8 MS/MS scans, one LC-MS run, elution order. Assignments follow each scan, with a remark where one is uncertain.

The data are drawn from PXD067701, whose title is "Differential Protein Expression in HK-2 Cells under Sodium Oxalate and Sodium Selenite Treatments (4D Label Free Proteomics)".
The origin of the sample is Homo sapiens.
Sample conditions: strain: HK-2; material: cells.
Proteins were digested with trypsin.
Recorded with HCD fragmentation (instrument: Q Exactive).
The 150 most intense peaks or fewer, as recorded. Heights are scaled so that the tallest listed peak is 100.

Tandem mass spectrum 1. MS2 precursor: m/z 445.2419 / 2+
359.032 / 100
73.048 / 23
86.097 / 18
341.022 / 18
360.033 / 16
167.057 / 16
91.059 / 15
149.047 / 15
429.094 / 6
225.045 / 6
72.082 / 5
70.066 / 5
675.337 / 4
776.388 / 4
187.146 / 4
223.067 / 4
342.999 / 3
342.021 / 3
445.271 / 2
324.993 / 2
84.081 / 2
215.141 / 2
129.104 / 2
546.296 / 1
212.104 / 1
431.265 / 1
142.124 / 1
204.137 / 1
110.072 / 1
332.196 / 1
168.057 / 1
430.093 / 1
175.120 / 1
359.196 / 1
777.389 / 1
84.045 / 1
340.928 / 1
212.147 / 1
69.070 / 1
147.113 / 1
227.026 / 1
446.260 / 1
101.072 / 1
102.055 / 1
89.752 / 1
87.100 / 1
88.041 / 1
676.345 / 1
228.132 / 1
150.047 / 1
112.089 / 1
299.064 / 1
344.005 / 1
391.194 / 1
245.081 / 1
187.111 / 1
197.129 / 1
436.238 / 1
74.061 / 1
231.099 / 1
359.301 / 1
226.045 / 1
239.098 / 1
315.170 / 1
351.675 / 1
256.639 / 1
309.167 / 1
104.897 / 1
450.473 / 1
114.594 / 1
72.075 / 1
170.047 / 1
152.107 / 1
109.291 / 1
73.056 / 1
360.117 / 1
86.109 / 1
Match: ITEDVQGK, good, 95%
Modifications: none | Matched intensity: 17% | From protein: Small ribosomal subunit protein eS1 (RPS3A, P61247) | Protein's organism: Homo sapiens
Ions assigned: [(72.08, "V immonium"), (74.06, "T immonium"), (84.05, "E-H2O immonium"), (84.08, "K-NH3 immonium"), (86.10, "L/I immonium"), (87.10, "L/I immonium 13C"), (88.04, "D immonium"), (101.07, "Q immonium"), (102.06, "E immonium"), (129.10, "y1-H2O"), (147.11, "y1"), (187.11, "y2-NH3"), (187.15, "a2"), (197.13, "b2-H2O"), (204.14, "y2"), (215.14, "b2"), (315.17, "y3-NH3"), (332.20, "y3"), (431.27, "y4"), (436.24, "prec-H2O^2"), (546.30, "y5"), (675.34, "y6"), (676.35, "y6 13C"), (776.39, "y7"), (777.39, "y7 13C")]

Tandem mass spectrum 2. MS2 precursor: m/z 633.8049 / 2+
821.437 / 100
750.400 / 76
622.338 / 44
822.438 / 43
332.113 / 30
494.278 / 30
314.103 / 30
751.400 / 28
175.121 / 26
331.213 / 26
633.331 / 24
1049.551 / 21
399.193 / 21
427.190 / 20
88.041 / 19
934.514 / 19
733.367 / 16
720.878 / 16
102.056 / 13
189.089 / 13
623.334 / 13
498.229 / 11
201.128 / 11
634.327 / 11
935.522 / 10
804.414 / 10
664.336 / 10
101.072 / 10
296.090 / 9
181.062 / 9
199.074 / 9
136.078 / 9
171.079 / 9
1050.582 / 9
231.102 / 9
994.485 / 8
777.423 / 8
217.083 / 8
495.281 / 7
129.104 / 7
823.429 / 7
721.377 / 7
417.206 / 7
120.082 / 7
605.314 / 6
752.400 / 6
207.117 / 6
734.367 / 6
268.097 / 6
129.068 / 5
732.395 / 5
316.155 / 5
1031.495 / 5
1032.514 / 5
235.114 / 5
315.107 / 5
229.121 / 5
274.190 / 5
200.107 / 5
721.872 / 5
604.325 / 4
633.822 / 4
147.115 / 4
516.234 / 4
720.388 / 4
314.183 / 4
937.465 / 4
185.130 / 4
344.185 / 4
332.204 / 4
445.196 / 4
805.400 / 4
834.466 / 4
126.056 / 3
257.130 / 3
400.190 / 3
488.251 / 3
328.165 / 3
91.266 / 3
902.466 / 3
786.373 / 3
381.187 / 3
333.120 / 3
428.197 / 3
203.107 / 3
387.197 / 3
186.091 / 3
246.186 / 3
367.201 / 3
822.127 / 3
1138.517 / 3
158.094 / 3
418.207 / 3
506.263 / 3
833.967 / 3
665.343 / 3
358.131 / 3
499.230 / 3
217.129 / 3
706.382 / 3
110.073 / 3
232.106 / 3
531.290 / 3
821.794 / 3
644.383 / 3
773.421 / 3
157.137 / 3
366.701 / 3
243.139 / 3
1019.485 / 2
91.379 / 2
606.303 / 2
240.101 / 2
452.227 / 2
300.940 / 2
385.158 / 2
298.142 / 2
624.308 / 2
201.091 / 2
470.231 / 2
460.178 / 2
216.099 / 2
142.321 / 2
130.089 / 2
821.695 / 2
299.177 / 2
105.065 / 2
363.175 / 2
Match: GAGSGC(+57.02)LGTMEVK, good, 90%
Modifications: carbamidomethylation on C6 | Matched intensity: 8% | From protein: Partitioning defective 6 homolog beta (PARD6B, Q9BYG5) | Protein's organism: Homo sapiens
Ions assigned: [(101.07, "a2"), (102.06, "E immonium"), (129.07, "b2"), (129.10, "y1-H2O"), (130.09, "y1-NH3"), (147.12, "y1"), (158.09, "a3"), (186.09, "b3"), (246.19, "y2"), (488.25, "y4-H2O"), (506.26, "y4"), (664.34, "y6"), (665.34, "y6 13C"), (777.42, "y7"), (937.47, "y8"), (994.49, "y9"), (1138.52, "y11")]

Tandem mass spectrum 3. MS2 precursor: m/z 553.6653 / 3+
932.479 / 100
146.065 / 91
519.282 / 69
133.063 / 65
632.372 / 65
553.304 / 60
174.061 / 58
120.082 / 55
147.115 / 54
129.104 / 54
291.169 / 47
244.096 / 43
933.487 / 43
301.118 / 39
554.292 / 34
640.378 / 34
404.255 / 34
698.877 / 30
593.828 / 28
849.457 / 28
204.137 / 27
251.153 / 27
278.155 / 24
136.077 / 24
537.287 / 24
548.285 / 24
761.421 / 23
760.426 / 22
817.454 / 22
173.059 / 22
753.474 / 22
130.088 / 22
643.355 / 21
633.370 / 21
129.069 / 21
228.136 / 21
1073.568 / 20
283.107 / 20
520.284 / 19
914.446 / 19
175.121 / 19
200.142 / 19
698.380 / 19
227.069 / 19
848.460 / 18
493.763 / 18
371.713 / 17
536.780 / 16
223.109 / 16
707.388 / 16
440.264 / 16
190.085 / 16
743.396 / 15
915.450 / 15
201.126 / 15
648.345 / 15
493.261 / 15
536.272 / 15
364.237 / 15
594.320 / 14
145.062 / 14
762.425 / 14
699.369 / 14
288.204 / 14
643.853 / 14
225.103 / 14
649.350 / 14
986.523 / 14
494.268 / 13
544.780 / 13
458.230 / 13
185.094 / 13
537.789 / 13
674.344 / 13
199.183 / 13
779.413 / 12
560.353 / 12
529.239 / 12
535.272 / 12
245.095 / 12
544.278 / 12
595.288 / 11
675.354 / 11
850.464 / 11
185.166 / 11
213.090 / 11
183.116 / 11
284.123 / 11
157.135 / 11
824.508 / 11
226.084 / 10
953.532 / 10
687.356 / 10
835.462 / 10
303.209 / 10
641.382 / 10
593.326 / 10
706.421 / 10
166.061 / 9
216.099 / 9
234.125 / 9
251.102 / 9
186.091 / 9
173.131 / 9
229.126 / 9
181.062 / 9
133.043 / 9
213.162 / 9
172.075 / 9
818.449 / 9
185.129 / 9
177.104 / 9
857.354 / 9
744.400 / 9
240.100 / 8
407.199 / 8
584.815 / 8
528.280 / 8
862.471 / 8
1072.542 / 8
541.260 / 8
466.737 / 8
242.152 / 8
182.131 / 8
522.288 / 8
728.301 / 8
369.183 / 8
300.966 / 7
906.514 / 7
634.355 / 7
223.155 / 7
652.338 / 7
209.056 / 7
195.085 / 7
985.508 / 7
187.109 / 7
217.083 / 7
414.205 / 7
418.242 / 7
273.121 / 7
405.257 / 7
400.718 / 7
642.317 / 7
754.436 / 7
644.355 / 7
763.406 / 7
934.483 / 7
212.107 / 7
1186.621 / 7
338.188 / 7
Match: LHLLTQEALSIHGVK, firm, 99%
Modifications: none | Matched intensity: 16% | From protein: Delta-1-pyrroline-5-carboxylate synthase (ALDH18A1, P54886) | Protein's organism: Homo sapiens
Ions assigned: [(129.10, "y1-H2O"), (130.09, "y1-NH3"), (147.12, "y1"), (223.16, "a2"), (251.15, "b2"), (303.21, "y3"), (364.24, "b3"), (418.24, "b7^2"), (440.26, "y4"), (560.35, "b5-H2O"), (640.38, "y6"), (641.38, "y6 13C"), (698.38, "b13-H2O^2"), (698.88, "b13-NH3^2"), (706.42, "b6"), (707.39, "b13^2"), (753.47, "y7"), (817.45, "b7-H2O"), (824.51, "y8"), (835.46, "b7"), (906.51, "b8"), (953.53, "y9")]

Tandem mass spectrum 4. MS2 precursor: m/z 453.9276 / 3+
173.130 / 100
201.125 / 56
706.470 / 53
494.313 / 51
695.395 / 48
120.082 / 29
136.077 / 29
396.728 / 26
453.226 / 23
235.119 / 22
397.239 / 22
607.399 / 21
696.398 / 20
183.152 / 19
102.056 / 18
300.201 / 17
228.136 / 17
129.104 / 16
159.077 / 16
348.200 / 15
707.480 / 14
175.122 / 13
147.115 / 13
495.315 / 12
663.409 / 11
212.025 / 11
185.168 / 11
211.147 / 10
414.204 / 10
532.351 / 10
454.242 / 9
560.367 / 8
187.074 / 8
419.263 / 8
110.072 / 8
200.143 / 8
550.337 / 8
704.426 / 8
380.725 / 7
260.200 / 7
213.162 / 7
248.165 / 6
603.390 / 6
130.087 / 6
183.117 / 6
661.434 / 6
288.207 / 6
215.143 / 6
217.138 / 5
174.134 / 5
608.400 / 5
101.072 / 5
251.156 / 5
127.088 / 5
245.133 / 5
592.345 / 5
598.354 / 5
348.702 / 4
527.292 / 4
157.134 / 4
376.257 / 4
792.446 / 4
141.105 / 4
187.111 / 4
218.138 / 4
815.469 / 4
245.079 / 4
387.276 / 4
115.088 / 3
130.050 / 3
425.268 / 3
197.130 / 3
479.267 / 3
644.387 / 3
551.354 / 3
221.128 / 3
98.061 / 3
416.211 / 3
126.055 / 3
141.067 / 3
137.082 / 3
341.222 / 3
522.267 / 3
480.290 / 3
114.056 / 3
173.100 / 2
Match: DALNIETAIK(+43.01)TK, good, 90%
Modifications: carbamylation on K10 | Matched intensity: 19%
Ions assigned: [(102.06, "E immonium"), (129.10, "y1-H2O"), (130.09, "y1-NH3"), (147.12, "y1"), (159.08, "a2"), (187.07, "b2"), (201.13, "y3-H2O^2"), (248.17, "y2"), (414.20, "b4"), (419.26, "y3"), (527.29, "b5"), (532.35, "y4"), (603.39, "y5"), (704.43, "y6"), (815.47, "y7-H2O")]

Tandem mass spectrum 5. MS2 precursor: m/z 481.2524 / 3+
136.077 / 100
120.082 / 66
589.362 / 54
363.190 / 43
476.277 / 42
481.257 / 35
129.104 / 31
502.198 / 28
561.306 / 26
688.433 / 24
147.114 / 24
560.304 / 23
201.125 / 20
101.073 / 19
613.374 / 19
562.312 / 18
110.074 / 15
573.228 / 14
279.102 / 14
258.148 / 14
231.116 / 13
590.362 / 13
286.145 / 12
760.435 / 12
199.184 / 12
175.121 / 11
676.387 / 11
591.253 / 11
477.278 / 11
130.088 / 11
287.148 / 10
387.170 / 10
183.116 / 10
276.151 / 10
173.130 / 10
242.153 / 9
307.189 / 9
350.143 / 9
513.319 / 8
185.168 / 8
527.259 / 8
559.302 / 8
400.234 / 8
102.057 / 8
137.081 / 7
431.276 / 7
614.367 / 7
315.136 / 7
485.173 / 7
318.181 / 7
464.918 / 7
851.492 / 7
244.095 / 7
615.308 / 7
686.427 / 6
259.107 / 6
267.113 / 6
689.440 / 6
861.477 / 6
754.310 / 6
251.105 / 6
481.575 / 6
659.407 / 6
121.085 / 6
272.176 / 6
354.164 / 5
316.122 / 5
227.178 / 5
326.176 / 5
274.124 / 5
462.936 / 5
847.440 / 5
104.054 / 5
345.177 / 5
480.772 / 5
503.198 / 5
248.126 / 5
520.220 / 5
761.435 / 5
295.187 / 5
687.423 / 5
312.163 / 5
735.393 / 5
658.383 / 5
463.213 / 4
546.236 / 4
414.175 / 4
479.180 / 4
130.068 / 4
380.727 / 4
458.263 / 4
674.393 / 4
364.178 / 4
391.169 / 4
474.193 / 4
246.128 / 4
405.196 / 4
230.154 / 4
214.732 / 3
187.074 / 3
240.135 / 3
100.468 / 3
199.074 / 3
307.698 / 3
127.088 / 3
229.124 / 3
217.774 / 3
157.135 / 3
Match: EFQDAYVLLSEK, firm, 99%
Modifications: none | Matched intensity: 55% | From protein: 60 kDa heat shock protein, mitochondrial (HSPD1, P10809) | Protein's organism: Homo sapiens
Ions assigned: [(101.07, "Q immonium"), (102.06, "a1"), (120.08, "F immonium"), (121.09, "F immonium 13C"), (129.10, "y1-H2O"), (130.07, "y2-NH3^2"), (130.09, "y1-NH3"), (136.08, "Y immonium"), (137.08, "Y immonium 13C"), (147.11, "y1"), (173.13, "int(LS-CO)"), (183.12, "int(LS-H2O)"), (187.07, "int(DA)"), (199.18, "int(LL-CO)"), (201.13, "int(LS)"), (227.18, "int(LL)"), (244.10, "int(QD)"), (258.15, "y2-H2O"), (259.11, "b2-H2O"), (295.19, "y5^2"), (315.14, "int(QDA)"), (345.18, "y3-H2O"), (363.19, "y3"), (387.17, "b3-H2O"), (458.26, "y4-H2O"), (476.28, "y4"), (477.28, "y4 13C"), (502.20, "b4-H2O"), (503.20, "b4-H2O 13C"), (573.23, "b5-H2O"), (589.36, "y5"), (590.36, "y5 13C"), (591.25, "b5"), (688.43, "y6"), (689.44, "y6 13C"), (754.31, "b6"), (851.49, "y7")]

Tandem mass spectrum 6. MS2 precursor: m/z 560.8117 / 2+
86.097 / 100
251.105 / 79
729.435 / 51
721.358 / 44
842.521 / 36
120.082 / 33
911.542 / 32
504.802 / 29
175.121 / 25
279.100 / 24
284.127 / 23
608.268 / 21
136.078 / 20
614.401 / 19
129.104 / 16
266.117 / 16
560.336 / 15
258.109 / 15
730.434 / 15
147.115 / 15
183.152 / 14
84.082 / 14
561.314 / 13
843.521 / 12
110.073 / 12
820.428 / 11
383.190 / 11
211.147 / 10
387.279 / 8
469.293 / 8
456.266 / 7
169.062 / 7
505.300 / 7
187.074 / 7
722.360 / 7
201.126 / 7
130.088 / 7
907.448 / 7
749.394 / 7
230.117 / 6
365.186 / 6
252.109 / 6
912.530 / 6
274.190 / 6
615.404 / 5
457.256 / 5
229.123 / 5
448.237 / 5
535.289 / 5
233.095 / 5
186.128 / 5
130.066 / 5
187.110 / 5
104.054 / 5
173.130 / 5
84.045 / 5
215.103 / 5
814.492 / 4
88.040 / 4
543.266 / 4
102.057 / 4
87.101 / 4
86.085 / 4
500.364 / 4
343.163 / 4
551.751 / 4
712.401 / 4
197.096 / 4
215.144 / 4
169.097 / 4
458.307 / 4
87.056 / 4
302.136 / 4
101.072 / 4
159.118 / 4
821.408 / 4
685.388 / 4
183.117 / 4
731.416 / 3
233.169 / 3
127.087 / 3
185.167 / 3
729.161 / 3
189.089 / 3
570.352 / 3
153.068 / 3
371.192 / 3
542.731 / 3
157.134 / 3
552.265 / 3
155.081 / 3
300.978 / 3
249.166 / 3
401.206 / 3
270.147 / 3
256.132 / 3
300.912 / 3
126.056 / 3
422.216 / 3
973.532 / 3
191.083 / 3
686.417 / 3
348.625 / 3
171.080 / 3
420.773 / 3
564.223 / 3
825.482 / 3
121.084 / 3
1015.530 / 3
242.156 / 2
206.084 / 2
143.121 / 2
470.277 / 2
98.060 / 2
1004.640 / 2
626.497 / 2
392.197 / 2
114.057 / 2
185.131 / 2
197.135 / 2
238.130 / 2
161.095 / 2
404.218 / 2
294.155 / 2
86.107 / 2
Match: DYIDNLLVR, firm, 99%
Modifications: none | Matched intensity: 39%
Ions assigned: [(86.10, "L/I immonium"), (87.06, "N immonium"), (87.10, "L/I immonium 13C"), (88.04, "a1"), (136.08, "Y immonium"), (175.12, "y1"), (251.11, "a2"), (252.11, "a2 13C"), (274.19, "y2"), (279.10, "b2"), (343.16, "int(IDN)"), (387.28, "y3"), (500.36, "y4"), (614.40, "y5"), (615.40, "y5 13C"), (712.40, "y6-NH3"), (729.44, "y6"), (730.43, "y6 13C"), (825.48, "y7-NH3"), (842.52, "y7"), (843.52, "y7 13C")]

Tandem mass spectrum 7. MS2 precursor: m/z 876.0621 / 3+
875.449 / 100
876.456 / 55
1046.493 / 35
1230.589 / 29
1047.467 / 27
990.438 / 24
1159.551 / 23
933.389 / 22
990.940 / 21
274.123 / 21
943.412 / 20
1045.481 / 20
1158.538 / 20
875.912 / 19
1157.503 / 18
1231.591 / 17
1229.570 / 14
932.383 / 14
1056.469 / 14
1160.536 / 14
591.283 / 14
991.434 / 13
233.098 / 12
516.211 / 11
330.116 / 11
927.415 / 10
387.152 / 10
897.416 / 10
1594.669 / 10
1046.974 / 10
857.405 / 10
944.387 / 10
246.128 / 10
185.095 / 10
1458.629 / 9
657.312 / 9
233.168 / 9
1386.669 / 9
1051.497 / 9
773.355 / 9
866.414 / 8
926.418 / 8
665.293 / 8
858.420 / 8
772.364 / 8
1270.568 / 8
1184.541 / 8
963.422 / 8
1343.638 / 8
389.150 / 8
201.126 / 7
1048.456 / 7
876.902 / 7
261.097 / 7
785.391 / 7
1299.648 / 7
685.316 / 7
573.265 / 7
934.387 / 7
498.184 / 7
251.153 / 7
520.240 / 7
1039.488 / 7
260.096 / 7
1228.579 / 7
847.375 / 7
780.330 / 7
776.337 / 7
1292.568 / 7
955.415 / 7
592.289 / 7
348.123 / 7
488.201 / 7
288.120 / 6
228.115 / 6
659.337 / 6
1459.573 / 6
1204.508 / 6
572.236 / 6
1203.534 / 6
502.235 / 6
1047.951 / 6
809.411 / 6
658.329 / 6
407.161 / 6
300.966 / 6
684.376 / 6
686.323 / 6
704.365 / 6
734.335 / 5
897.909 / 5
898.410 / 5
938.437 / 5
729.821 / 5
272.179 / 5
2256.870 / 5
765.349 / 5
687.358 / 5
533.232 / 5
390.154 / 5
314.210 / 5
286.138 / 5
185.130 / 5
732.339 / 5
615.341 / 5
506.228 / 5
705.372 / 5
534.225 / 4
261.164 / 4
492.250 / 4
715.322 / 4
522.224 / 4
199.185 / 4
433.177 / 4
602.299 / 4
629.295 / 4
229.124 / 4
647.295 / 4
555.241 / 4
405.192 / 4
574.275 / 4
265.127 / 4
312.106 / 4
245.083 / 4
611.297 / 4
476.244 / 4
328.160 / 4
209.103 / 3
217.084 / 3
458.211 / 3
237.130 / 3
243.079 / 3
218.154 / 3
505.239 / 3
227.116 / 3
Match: EMSWIADTYASTIGHYDINAHAC(+57.02), good, 90%
Modifications: carbamidomethylation on C23 | Matched intensity: 16%
Ions assigned: [(233.10, "a2"), (243.08, "b2-H2O"), (261.10, "b2"), (330.12, "b3-H2O"), (348.12, "b3"), (387.15, "y3"), (572.24, "y5"), (647.30, "b5"), (685.32, "y6"), (686.32, "y6 13C"), (729.82, "y13^2"), (765.35, "y14^2"), (897.42, "y16^2"), (963.42, "y8"), (990.44, "y18^2"), (990.94, "y18^2 13C"), (991.43, "y18^2 13C2"), (1046.97, "y19^2"), (1157.50, "y10"), (1270.57, "y11"), (1458.63, "y13")]

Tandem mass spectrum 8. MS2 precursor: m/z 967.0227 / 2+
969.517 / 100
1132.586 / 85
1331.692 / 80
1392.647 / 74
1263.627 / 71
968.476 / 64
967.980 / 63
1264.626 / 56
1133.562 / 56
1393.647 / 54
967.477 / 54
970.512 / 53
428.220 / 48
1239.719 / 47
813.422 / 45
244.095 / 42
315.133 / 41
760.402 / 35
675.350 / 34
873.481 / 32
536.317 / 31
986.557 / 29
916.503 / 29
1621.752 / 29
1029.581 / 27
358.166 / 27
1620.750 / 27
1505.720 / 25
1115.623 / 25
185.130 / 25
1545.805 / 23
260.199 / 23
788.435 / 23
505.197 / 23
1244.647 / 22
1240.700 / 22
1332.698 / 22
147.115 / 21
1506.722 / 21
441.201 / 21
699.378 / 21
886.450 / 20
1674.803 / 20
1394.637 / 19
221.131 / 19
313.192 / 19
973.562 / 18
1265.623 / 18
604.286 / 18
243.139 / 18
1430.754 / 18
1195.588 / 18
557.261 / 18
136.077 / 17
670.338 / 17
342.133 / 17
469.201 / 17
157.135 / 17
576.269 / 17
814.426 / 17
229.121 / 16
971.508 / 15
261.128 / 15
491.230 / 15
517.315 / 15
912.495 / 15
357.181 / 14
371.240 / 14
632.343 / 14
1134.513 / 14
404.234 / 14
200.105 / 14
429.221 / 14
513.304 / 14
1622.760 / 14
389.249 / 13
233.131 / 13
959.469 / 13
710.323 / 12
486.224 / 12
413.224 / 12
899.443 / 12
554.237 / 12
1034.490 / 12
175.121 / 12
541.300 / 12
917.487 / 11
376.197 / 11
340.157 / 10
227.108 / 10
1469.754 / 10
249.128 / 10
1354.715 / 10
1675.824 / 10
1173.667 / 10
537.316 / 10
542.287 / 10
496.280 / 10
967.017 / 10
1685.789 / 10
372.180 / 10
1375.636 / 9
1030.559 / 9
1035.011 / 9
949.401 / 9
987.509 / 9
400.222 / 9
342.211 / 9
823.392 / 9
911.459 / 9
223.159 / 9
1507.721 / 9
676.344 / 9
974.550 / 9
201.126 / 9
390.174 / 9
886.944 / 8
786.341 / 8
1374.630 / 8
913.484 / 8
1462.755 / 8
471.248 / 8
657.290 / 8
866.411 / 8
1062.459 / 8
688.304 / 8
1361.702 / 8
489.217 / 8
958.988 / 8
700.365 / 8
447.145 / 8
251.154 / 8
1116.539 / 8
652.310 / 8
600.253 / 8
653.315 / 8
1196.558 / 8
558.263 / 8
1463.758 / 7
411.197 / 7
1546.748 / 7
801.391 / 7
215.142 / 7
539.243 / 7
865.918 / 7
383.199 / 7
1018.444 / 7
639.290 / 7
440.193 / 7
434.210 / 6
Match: IEEVTGMSIGPNFQLGLK, speculative, 35% / another sequence or form, fair, 65%
Ions assigned: [(147.12, "y1"), (215.14, "a2"), (243.14, "b2"), (260.20, "y2"), (372.18, "b3"), (471.25, "b4"), (967.02, "prec^2"), (973.56, "y9"), (1173.67, "y11"), (1375.64, "b13")]